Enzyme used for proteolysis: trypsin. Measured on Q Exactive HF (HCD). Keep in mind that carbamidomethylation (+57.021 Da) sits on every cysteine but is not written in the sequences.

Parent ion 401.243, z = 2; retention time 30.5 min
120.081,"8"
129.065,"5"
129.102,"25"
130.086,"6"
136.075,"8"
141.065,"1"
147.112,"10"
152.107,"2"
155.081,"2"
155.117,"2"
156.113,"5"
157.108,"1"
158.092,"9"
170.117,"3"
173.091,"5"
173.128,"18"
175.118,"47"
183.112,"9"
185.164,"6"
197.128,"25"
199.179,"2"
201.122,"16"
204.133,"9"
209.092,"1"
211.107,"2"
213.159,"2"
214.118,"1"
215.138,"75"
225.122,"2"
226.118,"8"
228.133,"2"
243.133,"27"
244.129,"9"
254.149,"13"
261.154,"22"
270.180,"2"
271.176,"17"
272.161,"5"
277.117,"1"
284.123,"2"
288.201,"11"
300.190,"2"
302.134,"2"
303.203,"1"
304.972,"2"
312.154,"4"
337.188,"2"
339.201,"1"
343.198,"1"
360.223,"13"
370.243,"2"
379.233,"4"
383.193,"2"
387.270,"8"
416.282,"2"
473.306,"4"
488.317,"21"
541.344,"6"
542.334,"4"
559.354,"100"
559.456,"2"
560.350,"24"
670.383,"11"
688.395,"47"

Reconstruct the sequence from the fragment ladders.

The precursor ion (m/z 401.243, charge 2+) has a neutral mass of 800.471 Da.

y series, read from the C-terminus, starting from water plus a proton (19.018):
y1 175.118: +156.100 = R
y2 288.201: +113.083 = L/I
y3 387.270: +99.069 = V
y4 488.317: +101.047 = T
y5 559.354: +71.037 = A
y6 688.395: +129.041 = E
Intact peptide (MH+) less the final y ion: 113.08 = L/I

For the matched peptide, LEATVLR, the calculated mass is 800.476 Da. Telling L from I takes more than these masses.

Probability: 0.99
Peak annotations: 175.118: y1 | 288.201: y2 | 387.270: y3 | 488.317: y4 | 559.354: y5 | 688.395: y6 | 243.133: b2 | 157.108: y1-H2O | 158.092: y1-NH3 | 271.176: y2-NH3 | 370.243: y3-NH3 | 541.344: y5-H2O | 670.383: y6-H2O | 225.122: b2-H2O | 215.138: a2 | 155.081: int AT-H2O | 173.091: int AT | 173.128: int TV-CO | 183.112: int TV-H2O | 185.164: int VL-CO | 201.122: int TV | 213.159: int VL | 254.149: int ATV-H2O | 272.161: int ATV | 284.123: int EAT-H2O | 302.134: int EAT